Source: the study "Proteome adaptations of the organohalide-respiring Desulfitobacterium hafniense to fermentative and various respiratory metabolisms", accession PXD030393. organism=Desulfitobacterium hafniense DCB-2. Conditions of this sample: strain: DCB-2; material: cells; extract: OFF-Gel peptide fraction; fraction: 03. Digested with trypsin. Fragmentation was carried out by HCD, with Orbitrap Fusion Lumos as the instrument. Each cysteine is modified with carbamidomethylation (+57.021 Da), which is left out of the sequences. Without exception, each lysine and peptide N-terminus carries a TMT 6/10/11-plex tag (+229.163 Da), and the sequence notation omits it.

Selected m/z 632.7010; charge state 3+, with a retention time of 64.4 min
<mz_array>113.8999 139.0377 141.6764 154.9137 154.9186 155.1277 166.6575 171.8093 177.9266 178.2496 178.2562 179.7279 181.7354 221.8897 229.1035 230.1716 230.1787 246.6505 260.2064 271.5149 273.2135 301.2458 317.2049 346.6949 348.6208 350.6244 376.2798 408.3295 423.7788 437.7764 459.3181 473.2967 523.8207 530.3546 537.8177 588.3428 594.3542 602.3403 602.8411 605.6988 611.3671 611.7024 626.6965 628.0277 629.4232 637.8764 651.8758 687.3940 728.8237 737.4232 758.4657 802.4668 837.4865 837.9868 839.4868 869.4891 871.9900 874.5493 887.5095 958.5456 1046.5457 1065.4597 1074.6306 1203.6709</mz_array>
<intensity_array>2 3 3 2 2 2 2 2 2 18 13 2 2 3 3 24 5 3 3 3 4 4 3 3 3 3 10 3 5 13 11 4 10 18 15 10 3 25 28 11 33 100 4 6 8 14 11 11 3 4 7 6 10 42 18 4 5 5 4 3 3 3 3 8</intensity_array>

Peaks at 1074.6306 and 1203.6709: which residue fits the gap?
Gap of 129.0403 observed, consistent with residue mass 129.0426 for glutamate (E).

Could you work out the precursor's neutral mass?
1895.081 Da. Working: subtract the proton mass 1.00728 from the m/z, then multiply by 3.

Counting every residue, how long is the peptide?
Residues: 11.

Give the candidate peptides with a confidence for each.
SKAEAEEVAM[Oxidation]K
Estimated confidence: near certain, 99%

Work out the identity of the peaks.
611.3671: precursor-CH4SO+++
602.8411: b7++ iso1
602.3403: b7++
230.1716: cleaved tag
530.3546: y3-CH4SO
537.8177: b6++
437.7764: b4++
687.3940: b9++
459.3181: y2-CH4SO
651.8758: b8++
376.2798: y1
629.4232: y4-CH4SO
1203.6709: b7
758.4657: y5-CH4SO
874.5493: b4
473.2967: b5++
626.6965: precursor-H2O+++
887.5095: y6-CH4SO
317.2049: b1
594.3542: y3
1074.6306: b6
958.5456: y7-CH4SO

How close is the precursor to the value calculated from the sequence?
Calculated m/z 632.6954 implies an error of +8.9 ppm.